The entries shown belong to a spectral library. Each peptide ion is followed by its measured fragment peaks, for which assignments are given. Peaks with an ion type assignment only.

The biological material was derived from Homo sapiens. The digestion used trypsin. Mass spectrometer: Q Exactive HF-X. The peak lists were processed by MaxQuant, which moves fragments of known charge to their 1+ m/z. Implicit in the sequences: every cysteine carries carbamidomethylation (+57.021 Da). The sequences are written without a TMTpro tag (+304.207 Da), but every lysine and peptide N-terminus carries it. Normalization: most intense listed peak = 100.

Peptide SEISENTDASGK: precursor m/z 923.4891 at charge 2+
305.214,22.7% cleaved tag
364.252,4.1% a1
392.246,15.6% b1
451.320,18.2% y1
493.295,9.8% a2
503.279,6.4% b2-H2O
508.342,30.3% y2
521.291,45.1% b2
595.375,26.7% y3
606.380,12.6% a3
634.374,38.6% b3
666.412,52.2% y4
721.407,14.7% b4
781.438,16.7% y5
822.454,4.1% a5
832.439,4.7% b5-H2O
850.451,16.1% b5
882.487,12.6% y6
936.491,4.2% a6
964.492,13.8% b6
996.528,20.5% y7
1065.544,5.8% b7
1107.568,3.9% y8-H2O
1125.573,6.6% y8
1162.551,8.0% b8-H2O
1180.568,48.8% b8
1212.605,27.4% y9
1251.608,18.2% b9
1325.689,7.2% y10
1338.634,6.8% b10
1845.975,100.0% precursor
How sure: 0.99

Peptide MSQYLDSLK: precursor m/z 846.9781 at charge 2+
136.076,7.4% imm(Y)
216.098,10.7% internal SQ
305.214,41.8% cleaved tag
379.161,8.2% internal SQY
408.260,30.8% a1
436.255,77.3% b1
451.320,84.6% y1
495.292,4.4% a2
505.276,3.9% b2-H2O
523.288,31.5% b2
564.405,19.7% y2
623.351,16.7% a3
633.336,8.9% b3-H2O
651.347,63.5% b3
651.437,95.1% y3
766.465,40.3% y4
786.415,26.5% a4
814.410,59.7% b4
879.548,32.5% y5
899.498,7.3% a5
927.494,39.9% b5
1024.599,3.8% y6-H2O
1025.499,2.9% b6-NH3
1042.521,100.0% b6
1042.610,23.4% y6
1111.542,15.7% b7-H2O
1129.553,42.7% b7
1153.645,5.3% y7-NH3
1170.676,4.8% y7
1214.641,6.9% a8
1224.626,11.7% b8-H2O
1242.636,16.1% b8
1257.703,25.1% y8
1692.952,84.4% precursor
How sure: 0.99